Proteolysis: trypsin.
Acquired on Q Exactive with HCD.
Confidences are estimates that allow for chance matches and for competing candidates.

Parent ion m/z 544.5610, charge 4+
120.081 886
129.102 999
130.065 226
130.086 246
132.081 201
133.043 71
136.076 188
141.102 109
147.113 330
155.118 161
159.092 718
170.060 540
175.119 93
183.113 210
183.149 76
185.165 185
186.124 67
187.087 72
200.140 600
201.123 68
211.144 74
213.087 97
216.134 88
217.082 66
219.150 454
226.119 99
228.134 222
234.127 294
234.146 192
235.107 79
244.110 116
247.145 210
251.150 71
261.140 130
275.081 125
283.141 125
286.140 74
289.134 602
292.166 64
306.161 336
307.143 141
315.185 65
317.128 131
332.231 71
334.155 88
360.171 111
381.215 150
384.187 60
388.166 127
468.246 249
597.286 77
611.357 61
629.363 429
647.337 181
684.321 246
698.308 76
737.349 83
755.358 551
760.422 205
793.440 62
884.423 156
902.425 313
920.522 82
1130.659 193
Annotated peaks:
mz,ion
147.113,y1
629.363,y6
315.185,y6^2
920.522,y8
1130.659,y10
228.134,b2
129.102,y1-H2O
130.086,y1-NH3
611.357,y6-H2O
793.440,y14-NH3^2
200.140,a2
283.141,int(PGQ)
384.187,int(PGQT)
120.081,F immonium
136.076,Y immonium
Suggested sequence: NLVFVQTDKPIYKPGQTVK (90%)
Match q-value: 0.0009 | Precursor neutral mass: 2174.215 Da | Cleavage: one end was not made by the enzyme | Residues the ladder does not order: N1-L2, V3-K9, P10-I11, Y12-K13, P14-V18